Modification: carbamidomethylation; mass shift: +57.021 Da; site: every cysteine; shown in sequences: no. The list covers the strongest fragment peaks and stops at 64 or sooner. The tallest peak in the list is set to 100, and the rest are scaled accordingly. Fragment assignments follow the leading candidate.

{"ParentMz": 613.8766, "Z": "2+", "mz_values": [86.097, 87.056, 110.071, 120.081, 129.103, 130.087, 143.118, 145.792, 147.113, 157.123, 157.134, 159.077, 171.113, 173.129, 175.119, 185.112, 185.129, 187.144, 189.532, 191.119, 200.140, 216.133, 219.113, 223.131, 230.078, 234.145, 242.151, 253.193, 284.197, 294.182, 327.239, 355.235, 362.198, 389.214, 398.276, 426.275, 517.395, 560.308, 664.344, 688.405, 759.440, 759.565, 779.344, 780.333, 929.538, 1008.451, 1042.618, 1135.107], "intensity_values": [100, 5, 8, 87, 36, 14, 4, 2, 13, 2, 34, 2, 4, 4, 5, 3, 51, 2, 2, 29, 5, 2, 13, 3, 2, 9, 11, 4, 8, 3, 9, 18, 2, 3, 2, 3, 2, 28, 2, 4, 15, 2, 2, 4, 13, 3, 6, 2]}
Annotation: y1 +K 147.113, y2 +S 234.145, y3 +Q 362.198, y5 +PT 560.308, y6 +K 688.405, y7 +A 759.440, y9 +GL 929.538, y10 +L 1042.618, b2 +IA 185.129, b4 +LG 355.235, y1-18 129.103, y1-17 130.087, y2-18 216.133, a2 157.134, a4 327.239, internal LG-28 143.118, internal LG 171.113, internal AK 200.140, internal ALG 242.151, internal LGL 284.197, imm(L/I) 86.097
Possible peptides:
#1 IALGLAKPTQSK [0.99]
Molecular formula: C55H99N15O16
Intensity explained: 66%
Bond coverage: 9 of 11
Precursor neutral mass: 1225.739 Da

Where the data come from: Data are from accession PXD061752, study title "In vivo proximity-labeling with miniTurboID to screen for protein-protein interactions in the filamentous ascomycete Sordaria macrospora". This sample is of Sordaria macrospora origin. Proximity labeling (BioID) with a smaller miniTurboID biotin ligase was tested in the filamentous fungus Sordaria macrospora, using the STRIPAK interactor SCI1 as bait. Strains expressing SCI1-TurboID, SCI1-miniTurboID (complementing a sci1 deletion) or free TurboID (control) were grown in three biological replicates, and biotinylated proteins were enriched and identified by label-free LC-MS. Conditions of this sample: material: mycelium, biotin affinity-enriched proteins; medium: Biomalt maize medium. Protein digestion was performed with trypsin. Analysis was carried out on Q Exactive HF. Multiply charged fragments may be listed at their singly charged m/z, since the data were charge-deconvoluted.